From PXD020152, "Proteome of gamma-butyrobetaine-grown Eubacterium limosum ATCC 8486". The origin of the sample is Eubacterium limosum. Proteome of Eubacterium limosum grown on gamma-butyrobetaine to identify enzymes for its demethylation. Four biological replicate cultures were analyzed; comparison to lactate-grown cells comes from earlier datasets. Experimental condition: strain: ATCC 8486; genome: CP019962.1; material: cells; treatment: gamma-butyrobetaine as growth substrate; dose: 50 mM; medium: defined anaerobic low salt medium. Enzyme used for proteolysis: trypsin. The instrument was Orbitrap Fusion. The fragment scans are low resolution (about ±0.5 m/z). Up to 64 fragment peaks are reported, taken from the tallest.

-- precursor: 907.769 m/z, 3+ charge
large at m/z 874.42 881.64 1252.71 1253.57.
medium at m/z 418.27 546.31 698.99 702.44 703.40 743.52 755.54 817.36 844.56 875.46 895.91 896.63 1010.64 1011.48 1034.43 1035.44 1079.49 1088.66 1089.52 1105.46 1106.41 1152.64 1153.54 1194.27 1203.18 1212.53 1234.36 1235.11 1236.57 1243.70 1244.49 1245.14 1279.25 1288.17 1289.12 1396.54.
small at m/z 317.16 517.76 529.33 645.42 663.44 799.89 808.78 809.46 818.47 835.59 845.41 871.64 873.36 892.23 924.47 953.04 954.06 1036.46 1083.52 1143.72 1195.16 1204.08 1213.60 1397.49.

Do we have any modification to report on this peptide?
Yes. Modification entry: carbamidomethylation on C14 and carbamidomethylation on C17.

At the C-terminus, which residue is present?
Lysine, i.e. K.

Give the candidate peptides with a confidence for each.
EIKGELGEADAVLC[Carbamidomethyl]MAC[Carbamidomethyl]GDGVQTVAK
ID confidence: secure, 99%

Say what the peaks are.
y3 (317.16), y4 (418.27), y10^2 (517.76), y5 (546.31), y6 (645.42), b13^2 (663.44), y13^2 (698.99), y7 (702.44), y7 iso1 (703.40), b14^2 (743.52), y14^2 (755.54), b15-H2O^2 (799.89), b15^2 (808.78), y8 (817.36), y8 iso1 (818.47), b16-H2O^2 (835.59), b16^2 (844.56), y9 (874.42), y9 iso1 (875.46), b17^2 or y18-H2O^2 (924.47), b18^2 (953.04), b19^2 (1010.64), y10 (1034.43), y10 iso1 (1035.44), b21-H2O^2 (1079.49), b21^2 (1088.66), y11 (1105.46), y11 iso1 (1106.41), b22-H2O^2 (1143.72), b22^2 (1152.64), b23^2 (1203.18), b12 (1212.53), b12 iso1 (1213.60), y12 (1236.57), b24-H2O^2 (1243.70), b24^2 (1252.71), b25-H2O^2 (1279.25), b25^2 (1288.17), y13 (1396.54), y13 iso1 (1397.49)

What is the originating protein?
5,10-methylenetetrahydrofolate reductase (B2M23_04860, A0AAC9QST4), residues 77 to 102.

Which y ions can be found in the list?
y3, y4, y5, y6, y7, y8, y9, y10, y11, y12, y13 and y14.

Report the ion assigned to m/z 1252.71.
The ion observed at m/z 1252.71 is b24^2. It represents the first 24 residues (EIKGELGEADAVLCMACGDGVQTV), charge 2+.